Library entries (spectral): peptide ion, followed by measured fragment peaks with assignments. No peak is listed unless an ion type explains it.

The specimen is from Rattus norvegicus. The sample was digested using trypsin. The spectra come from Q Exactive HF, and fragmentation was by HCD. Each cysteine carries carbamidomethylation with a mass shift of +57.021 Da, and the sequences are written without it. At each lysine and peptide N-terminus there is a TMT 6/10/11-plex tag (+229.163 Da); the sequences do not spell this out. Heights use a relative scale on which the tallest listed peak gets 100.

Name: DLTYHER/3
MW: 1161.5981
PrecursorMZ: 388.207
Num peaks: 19
110.07 53 imm. H
112.09 13 imm. R-NH3
136.08 80 imm. Y
158.09 23 y1-NH3
175.12 100 y1
221.11 22 y3++
230.17 18 cleaved tag
301.13 4 int. YH
304.16 23 y2
317.20 4 a1
345.20 36 b1
424.19 5 y3-NH3
430.29 13 a2
441.22 40 y3
458.28 35 b2
541.32 11 b3-H2O
559.33 28 b3
604.28 20 y4
722.39 6 b4
Probability: 99%

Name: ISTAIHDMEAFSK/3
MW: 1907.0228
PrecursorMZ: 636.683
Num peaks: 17
102.06 18 imm. E
110.07 100 imm. H
120.08 54 imm. F
230.17 66 cleaved tag
343.25 21 b1
376.28 79 y1
426.76 15 b6++
463.31 41 y2
484.27 81 b7++
602.37 58 b4
610.37 38 y3
649.84 20 b10++
681.42 43 y4
715.46 64 b5
810.45 30 y5
941.48 18 y6
1056.52 33 y7
Probability: 99%